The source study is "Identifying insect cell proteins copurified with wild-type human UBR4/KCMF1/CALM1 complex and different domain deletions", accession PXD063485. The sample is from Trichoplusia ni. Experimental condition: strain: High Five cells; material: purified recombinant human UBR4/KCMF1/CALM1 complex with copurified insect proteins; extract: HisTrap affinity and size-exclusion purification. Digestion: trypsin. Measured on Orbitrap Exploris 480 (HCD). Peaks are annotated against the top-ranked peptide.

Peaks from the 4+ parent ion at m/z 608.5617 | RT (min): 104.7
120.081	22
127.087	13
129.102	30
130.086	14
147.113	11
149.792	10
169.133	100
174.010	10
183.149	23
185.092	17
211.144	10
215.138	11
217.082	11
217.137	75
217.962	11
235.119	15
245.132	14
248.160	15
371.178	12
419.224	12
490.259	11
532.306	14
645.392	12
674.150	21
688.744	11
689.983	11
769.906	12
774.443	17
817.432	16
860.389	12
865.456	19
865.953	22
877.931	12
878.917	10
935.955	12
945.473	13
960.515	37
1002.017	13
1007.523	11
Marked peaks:
m/z 147.113: y1+ +K
m/z 248.160: y2+ +T
m/z 419.224: y4+ +GN
m/z 532.306: y5+ +L
m/z 645.392: y6+ +L
m/z 774.443: y7+ +E
m/z 960.515: y8+ +W
m/z 865.456: y15++
m/z 945.473: y16++ +C[Carbamidomethyl]
m/z 1002.017: y17++ +I
m/z 245.132: b2+ +LM
m/z 129.102: y1-H2O+
m/z 130.086: y1-NH3+
m/z 217.137: a2+
m/z 371.178: int. PIC[Carbamidomethyl]
m/z 865.953: y15++ isotope
ID: LMSPIC[Carbamidomethyl]PHVAEHVWELLGNTK
Match probability: 99%
Molecular formula: C109H171N29O30S2 | Theoretical neutral mass: 2430.2188 Da | Order not shown by the fragments: L1-M2, S3-P4, P7-V13, G18-N19